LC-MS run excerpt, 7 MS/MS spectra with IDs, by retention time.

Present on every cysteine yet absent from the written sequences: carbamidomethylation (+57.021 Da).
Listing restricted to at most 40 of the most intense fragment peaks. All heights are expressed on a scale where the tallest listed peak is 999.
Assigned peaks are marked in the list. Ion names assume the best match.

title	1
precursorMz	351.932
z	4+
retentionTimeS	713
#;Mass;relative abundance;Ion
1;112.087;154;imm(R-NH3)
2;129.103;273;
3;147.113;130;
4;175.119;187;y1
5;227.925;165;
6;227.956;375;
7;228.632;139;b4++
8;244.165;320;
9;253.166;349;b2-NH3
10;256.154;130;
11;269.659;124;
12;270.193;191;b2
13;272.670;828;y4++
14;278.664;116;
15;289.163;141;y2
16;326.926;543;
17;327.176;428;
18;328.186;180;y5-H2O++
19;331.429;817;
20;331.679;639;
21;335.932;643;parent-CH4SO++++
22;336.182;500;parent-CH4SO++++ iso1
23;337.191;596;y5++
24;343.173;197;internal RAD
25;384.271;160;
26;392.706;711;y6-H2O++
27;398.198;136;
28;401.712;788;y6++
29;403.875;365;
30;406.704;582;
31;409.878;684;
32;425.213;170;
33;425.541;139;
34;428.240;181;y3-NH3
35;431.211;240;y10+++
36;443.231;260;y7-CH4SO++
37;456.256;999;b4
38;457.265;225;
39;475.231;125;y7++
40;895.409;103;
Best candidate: LRADM[+15.9949]EEVRNR
Confidence in the match: 0.99
Other candidates: none found
Theoretical neutral mass: 1403.6939 Da
Explained intensity: 53%
Protein's organism: Heterocephalus glaber

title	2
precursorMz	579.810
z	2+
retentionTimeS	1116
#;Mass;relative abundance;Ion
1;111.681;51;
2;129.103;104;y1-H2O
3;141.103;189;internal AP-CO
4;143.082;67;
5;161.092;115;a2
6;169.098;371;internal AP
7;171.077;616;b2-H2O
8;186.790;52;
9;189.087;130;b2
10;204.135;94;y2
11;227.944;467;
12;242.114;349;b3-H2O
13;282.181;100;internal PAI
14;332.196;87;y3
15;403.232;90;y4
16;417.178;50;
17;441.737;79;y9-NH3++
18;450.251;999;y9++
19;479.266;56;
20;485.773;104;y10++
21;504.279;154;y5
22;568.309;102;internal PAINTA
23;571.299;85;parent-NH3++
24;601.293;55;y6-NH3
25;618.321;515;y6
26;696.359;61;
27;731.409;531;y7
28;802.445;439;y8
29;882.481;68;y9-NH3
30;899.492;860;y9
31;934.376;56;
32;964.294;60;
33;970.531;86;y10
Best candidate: TSAPAINTAQGK
Confidence in the match: 0.99
Other candidates: none found
Theoretical neutral mass: 1157.6041 Da
Explained intensity: 87%

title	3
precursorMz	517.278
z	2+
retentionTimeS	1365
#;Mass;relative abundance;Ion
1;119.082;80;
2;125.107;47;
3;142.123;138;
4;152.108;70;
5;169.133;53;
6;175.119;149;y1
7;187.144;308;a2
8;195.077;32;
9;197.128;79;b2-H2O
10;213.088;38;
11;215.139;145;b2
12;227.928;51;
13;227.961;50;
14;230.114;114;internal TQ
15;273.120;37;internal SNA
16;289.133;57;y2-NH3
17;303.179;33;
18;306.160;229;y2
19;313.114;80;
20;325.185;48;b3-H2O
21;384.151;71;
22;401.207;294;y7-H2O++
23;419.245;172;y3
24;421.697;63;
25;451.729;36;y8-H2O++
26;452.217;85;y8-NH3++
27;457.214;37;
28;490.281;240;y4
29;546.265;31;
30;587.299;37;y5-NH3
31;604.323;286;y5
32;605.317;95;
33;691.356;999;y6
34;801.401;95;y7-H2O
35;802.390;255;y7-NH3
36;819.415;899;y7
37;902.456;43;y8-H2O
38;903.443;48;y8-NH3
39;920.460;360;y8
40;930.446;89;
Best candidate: LTQSNAIMR
Confidence in the match: 0.99
Other candidates: none found
Theoretical neutral mass: 1032.5386 Da
Explained intensity: 83%

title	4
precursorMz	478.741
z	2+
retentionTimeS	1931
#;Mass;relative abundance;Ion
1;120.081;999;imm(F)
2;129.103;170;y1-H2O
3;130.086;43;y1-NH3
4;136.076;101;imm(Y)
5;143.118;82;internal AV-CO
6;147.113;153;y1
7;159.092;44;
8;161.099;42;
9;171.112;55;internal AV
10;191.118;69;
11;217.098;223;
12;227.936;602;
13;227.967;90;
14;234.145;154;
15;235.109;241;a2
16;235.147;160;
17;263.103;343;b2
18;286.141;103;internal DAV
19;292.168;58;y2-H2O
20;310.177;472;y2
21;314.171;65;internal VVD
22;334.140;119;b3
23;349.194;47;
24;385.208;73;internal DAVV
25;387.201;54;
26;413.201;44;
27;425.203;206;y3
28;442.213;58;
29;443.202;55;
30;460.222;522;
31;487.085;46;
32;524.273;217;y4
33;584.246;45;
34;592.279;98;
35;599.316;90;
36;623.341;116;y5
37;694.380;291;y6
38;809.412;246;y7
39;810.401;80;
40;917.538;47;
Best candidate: FDAVVDYK
Confidence in the match: 0.99
Other candidates: none found
Theoretical neutral mass: 955.4651 Da
Explained intensity: 62%
Protein's organism: Heterocephalus glaber

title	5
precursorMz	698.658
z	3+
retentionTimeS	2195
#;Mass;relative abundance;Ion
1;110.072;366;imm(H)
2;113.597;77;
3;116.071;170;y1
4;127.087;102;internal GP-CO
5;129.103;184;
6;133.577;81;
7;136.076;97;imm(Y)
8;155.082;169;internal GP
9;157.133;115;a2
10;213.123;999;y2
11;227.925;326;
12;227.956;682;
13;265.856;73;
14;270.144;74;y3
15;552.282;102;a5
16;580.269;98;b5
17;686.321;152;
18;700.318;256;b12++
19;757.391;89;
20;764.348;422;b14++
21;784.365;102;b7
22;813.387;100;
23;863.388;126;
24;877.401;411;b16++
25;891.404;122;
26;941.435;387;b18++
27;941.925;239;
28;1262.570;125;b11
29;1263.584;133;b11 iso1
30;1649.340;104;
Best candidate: AIEEHGFYTVDHAGPEAGPP
Confidence in the match: 0.90
Other candidates: none found
Theoretical neutral mass: 2092.9490 Da
Explained intensity: 64%
Protein's organism: Heterocephalus glaber

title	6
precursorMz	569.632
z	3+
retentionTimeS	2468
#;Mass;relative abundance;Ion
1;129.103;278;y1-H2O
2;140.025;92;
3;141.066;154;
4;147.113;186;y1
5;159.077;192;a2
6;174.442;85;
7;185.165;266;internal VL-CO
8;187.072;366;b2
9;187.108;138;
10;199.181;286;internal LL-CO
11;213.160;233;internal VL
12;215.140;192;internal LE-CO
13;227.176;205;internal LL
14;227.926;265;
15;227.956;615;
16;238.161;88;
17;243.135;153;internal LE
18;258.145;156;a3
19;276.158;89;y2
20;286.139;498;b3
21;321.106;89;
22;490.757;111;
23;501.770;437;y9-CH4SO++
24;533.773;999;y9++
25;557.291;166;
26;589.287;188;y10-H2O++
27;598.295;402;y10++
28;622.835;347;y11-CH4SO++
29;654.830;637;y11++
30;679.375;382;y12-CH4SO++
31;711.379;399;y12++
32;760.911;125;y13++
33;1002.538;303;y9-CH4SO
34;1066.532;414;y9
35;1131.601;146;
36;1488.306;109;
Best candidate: ADVLLEPFRSGVM[+15.9949]EK
Confidence in the match: 0.99
Other candidates: none found
Theoretical neutral mass: 1705.8709 Da
Explained intensity: 79%
Protein's organism: Heterocephalus glaber

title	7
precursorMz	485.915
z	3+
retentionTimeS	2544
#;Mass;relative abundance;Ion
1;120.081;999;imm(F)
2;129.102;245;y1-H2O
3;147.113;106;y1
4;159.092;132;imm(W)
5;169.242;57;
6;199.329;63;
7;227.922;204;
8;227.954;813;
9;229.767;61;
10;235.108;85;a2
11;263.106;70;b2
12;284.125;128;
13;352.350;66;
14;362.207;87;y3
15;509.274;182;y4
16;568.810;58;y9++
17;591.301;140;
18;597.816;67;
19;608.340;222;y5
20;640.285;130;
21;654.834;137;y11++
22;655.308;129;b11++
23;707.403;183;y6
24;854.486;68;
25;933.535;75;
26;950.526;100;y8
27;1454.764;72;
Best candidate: FDGWDKVVFNTK
Confidence in the match: 0.99
Other candidates: none found
Theoretical neutral mass: 1454.7194 Da
Explained intensity: 58%

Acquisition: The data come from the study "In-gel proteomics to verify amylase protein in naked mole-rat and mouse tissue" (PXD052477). The study covers Mus musculus and Heterocephalus glaber. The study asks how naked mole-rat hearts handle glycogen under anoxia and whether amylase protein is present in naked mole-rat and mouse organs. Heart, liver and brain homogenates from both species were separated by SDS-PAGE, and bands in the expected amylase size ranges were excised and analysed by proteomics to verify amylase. The protease here was trypsin. Acquisition: HCD on Orbitrap Exploris 480.